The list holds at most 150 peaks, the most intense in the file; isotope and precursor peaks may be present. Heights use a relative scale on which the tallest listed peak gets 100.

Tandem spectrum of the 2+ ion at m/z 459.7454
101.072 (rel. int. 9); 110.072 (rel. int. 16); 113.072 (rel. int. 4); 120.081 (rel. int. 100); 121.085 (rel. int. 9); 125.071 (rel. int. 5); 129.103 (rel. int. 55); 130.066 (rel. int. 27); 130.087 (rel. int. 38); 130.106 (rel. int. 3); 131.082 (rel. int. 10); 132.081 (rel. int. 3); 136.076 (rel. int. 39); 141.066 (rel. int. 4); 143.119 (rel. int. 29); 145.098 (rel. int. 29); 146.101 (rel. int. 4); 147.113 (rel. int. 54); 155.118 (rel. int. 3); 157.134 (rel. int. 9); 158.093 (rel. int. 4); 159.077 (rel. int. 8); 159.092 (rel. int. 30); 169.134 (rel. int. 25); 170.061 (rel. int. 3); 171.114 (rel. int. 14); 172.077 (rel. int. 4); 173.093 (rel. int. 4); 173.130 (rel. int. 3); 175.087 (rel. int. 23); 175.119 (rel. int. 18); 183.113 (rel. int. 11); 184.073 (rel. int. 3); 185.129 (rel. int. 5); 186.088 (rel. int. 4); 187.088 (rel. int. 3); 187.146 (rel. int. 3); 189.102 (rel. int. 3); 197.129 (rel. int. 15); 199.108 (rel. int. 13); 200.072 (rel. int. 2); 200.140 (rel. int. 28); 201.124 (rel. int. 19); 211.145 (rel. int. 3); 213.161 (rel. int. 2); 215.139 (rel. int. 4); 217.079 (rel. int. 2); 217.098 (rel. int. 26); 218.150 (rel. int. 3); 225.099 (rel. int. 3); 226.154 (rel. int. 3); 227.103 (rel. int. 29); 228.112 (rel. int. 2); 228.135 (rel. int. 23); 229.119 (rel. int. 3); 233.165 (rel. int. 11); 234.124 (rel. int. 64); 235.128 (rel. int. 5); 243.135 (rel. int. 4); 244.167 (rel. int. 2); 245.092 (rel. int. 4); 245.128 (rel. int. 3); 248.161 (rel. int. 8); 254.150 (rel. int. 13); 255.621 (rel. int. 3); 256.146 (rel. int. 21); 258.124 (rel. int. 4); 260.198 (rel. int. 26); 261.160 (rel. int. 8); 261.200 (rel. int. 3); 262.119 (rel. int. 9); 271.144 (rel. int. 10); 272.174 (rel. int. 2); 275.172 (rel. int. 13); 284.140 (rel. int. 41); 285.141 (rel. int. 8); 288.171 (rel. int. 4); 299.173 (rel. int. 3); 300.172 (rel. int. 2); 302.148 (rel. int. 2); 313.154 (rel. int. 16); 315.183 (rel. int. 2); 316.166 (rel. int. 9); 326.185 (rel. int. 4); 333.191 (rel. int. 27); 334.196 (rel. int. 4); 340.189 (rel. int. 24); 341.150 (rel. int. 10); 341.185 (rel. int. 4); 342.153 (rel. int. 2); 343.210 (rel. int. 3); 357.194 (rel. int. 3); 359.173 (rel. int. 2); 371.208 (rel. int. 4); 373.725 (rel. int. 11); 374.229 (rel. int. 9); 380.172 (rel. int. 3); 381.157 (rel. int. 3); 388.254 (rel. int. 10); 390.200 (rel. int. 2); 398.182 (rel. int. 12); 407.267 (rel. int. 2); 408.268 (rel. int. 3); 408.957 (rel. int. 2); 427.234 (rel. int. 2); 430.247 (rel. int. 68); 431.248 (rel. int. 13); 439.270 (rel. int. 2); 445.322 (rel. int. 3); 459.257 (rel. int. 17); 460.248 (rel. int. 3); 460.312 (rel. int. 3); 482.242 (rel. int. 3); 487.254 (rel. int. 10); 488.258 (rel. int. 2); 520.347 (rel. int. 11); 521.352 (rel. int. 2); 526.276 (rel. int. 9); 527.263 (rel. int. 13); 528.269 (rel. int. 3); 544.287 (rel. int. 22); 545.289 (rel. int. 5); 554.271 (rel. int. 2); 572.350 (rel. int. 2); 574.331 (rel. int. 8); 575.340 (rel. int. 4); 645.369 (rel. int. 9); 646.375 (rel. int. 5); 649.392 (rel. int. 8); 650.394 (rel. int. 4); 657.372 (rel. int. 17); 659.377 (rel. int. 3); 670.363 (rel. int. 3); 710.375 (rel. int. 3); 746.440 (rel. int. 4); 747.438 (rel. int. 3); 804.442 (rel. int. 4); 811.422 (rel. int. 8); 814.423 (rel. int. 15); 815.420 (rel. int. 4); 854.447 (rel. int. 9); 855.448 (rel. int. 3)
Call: NFINPWK
Chance of being right: 99%
PTMs: none
Explained intensity: 37%
Backbone bonds with an ion: 6 of 6
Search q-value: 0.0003
From protein: non-specific serine/threonine protein kinase (vel, Q7RYQ4)
Organism: Neurospora crassa
Precursor neutral mass: 917.476 Da
Residues the ladder does not order: none
Matched peaks:
ion	m/z
F immonium	120.081
F immonium 13C	121.085
y1-H2O+	129.103
y1-NH3+	130.087
y1-H2O+ 13C	130.106
y1+	147.113
W immonium	159.092
a2+	234.124
a2+ 13C	235.128
b2-NH3+	245.092
b2+	262.119
y2-H2O+	315.183
y2-NH3+	316.166
y2+	333.191
y2+ 13C	334.196
b3-H2O+	357.194
int. NPW	398.182
y3+	430.247
y3+ 13C	431.248
y4-H2O+	526.276
y4-NH3+	527.263
y4-NH3+ 13C	528.269
y4+	544.287
y4+ 13C	545.289
y5+	657.372
y6+	804.442

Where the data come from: Organism: Neurospora crassa. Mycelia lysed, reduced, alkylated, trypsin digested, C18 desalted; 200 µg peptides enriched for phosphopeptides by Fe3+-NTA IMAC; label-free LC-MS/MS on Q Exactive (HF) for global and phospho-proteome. Recorded for this sample: strain: FGSC 2489; genotype: wild type; medium: Vogel's salts, pre-grown on 2% sucrose; treatment: D-xylose; dose: 2 mM; time: 2 minute. Digestion protease: trypsin.